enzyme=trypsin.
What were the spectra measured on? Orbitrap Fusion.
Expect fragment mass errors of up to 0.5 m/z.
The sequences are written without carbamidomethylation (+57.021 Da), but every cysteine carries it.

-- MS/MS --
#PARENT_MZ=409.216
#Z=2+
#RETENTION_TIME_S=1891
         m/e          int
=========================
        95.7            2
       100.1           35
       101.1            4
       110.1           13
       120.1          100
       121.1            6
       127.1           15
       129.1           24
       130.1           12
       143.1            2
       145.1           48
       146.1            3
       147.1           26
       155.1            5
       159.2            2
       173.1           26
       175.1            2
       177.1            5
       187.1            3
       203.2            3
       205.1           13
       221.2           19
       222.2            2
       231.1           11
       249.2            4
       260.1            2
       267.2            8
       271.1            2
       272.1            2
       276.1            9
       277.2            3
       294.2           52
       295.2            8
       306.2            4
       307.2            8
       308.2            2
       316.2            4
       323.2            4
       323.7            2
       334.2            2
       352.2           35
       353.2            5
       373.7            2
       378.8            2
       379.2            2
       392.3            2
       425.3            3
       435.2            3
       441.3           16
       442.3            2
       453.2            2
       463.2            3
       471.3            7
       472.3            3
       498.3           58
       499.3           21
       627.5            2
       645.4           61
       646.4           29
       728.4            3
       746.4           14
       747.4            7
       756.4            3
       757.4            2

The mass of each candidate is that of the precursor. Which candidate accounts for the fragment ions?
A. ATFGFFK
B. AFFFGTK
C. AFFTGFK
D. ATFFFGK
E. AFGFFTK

A
Matched fragment ions of the b and y series: 10 for A, 3 for B, 4 for C, 8 for D and 5 for E.

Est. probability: 0.99
Assignments: 120.1 [imm(F)], 129.1 [y1-H2O], 145.1 [a2], 147.1 [y1], 155.1 [b2-H2O], 173.1 [b2], 276.1 [y2-H2O], 294.2 [y2], 323.2 [y5++], 441.3 [y3], 442.3 [y3 iso1], 498.3 [y4], 499.3 [y4 iso1], 645.4 [y5], 646.4 [y5 iso1], 728.4 [y6-H2O], 746.4 [y6], 747.4 [y6 iso1]